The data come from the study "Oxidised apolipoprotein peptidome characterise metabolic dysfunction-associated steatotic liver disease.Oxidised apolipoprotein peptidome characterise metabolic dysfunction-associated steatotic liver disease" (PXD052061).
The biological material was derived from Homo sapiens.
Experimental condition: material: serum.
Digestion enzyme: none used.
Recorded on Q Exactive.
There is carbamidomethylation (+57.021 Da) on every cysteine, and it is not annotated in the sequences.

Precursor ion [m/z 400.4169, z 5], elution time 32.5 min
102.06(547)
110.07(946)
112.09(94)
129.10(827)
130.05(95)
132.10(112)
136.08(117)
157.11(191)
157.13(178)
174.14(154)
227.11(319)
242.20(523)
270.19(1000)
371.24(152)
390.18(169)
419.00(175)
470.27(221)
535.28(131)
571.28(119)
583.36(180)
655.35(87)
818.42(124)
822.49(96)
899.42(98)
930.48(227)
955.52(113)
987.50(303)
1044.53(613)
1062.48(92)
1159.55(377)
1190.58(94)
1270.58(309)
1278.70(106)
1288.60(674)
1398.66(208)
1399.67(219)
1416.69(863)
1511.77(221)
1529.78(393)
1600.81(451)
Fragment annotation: 102.06 Imm-E; 110.07 Imm-H; 112.09 Imm-R-NH3; 136.08 Imm-Y; 227.11 y2; 242.20 a2; 270.19 b2; 371.24 a3; 390.18 y3; 470.27 b4; 583.36 b5; 822.49 b7-H2O; 930.48 y8; 987.50 y9; 1044.53 y10; 1270.58 y12-NH3; 1278.70 b12-NH3; 1511.77 y14-NH3
Possible peptides: {"RLEALKENGGARLAEYHA": "90%"}
Precursor mass error: +1.9 ppm; Share of listed intensity explained: 52%; Backbone bonds with an ion: 8 of 17; Precursor neutral mass: 1997.048 Da; Residues the ladder does not order: R1-L2, E3-A4, K6-N8, A11-E15, H17-A18